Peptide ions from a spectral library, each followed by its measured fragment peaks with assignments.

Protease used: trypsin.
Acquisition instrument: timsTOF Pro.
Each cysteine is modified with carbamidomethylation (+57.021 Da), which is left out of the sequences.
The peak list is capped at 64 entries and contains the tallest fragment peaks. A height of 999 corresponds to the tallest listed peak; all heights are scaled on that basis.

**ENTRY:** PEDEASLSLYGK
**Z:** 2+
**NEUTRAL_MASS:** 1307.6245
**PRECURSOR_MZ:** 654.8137
      m/z      Int.       Ion
-----------------------------
  199.099       156
  270.141       122
  278.142       110
  296.109       204
  300.092       143
  317.125       243
  342.128       203        b3
  344.117       164
  361.150       154
  366.181       113
  367.194       757        y3
  419.205       122
  424.203       111
  471.162       297
  471.173       135        b4
  473.180       116
  487.186       138
  496.289       183
  542.205       203        b5
  551.277       120
  551.791       128
  567.310       295        y5
  568.298       106
  593.315       202
  597.297       106
  598.257       105
  599.313       236
  604.307       298
  611.316       432
  622.278       108
  625.321       105
  625.810       149
  638.822       268
  639.308       240
  646.307       337   p-NH3²⁺
  647.327       296
  647.821       392
  656.839       109
  680.385       107        y6
  710.391       315
  712.325       160
  722.287       137
  725.317       111
  726.316       180
  743.324       179
  767.422       411        y7
  793.328       148
  811.336       219    b8-H2O
  823.476       282
  829.353       224        b8
  833.454       128
  838.455       519        y8
  858.474       174
  870.359       139
  906.410       185
  915.501       247
  924.423       117    b9-H2O
  951.523       675
  967.499       184        y9
 1009.394       109
 1034.572       258
 1082.524       999       y10
 1162.604       144
 1211.571       137       y11
//
Reliability: 0.99

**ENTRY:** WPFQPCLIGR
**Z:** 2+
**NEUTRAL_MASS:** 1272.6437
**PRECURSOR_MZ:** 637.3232
      m/z      Int.       Ion
-----------------------------
  232.138        90        y2
  289.181        44
  308.151        49
  358.193        35      y6²⁺
  371.172        37   int PCL
  373.185        50   int PFQ
  386.180        74
  411.251        52
  416.062        36
  421.177        92
  431.202       145        b3
  443.231        44
  454.236        48
  454.258        39
  464.658        35
  468.724        39
  503.767        39
  508.644        34
  510.257        47
  517.762        55
  523.750        35
  531.271        43
  537.633        52
  544.284       190      y9²⁺
  549.111        39
  554.263        52
  559.255        58        b4
  565.442        62
  590.242        34
  593.164        34
  600.262        45
  605.300        44
  615.254        36
  618.331       108        y5
  628.317        37   p-H2O²⁺
  628.739        60
  629.315        59
  629.805        60
  662.217        39
  698.363        57    y6-NH3
  699.362        65
  700.314        39
  715.385       999        y6
  737.356        39
  738.372        37
  808.322        48
  809.397        36
  826.424       126    y7-NH3
  828.413        46
  836.440        36
  843.437       214        y7
  856.424        38
  887.440        42
  907.460        42
  935.437        94
  990.505       297        y8
  991.523       134
  993.508        40
 1033.493        37
 1035.509        51
 1040.510        62
 1087.561       247        y9
 1088.544        78
 1089.569        49
//
Reliability: 0.99

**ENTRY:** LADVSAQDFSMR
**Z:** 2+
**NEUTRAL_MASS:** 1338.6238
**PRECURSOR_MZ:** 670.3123
      m/z      Int.       Ion
-----------------------------
  270.144        74
  282.139        51    b3-H2O
  284.120        86
  300.150       196        b3
  301.162        74
  371.222        91        a4
  393.182       104        y3
  399.216        67        b4
  400.198        53
  422.651        64
  426.191        58
  440.250        64
  468.231        58    b5-H2O
  485.163        52
  486.241        50        b5
  487.217        52
  490.176        48
  495.736        54
  517.221        58
  539.278        85    b6-H2O
  540.256       131        y4
  553.245        75
  557.283        65        b6
  577.300        56
  586.307        71
  588.713        56
  609.944        64
  614.064        56
  621.780        48
  623.368        47
  629.797        48
  638.373        50
  640.317        50
  641.322        77
  646.147        51
  646.763       115
  648.801        54
  650.765        49
  653.735        51
  655.276       274        y5
  655.308       101
  655.788        70
  655.805       141
  661.312        62   p-H2O²⁺
  662.312        69
  672.310       272
  672.710        54
  690.274        47
  749.291        58
  775.896        53
  783.335       295        y6
  817.737        48
  844.469        49
  854.370       499        y7
  924.386        95    y8-NH3
  941.401       999        y8
  961.060        49
  989.435        47
 1040.477       161        y9
 1041.462        47
 1117.525        54
 1155.498       369       y10
 1157.501       196
 1226.530       166       y11
//
Reliability: 0.99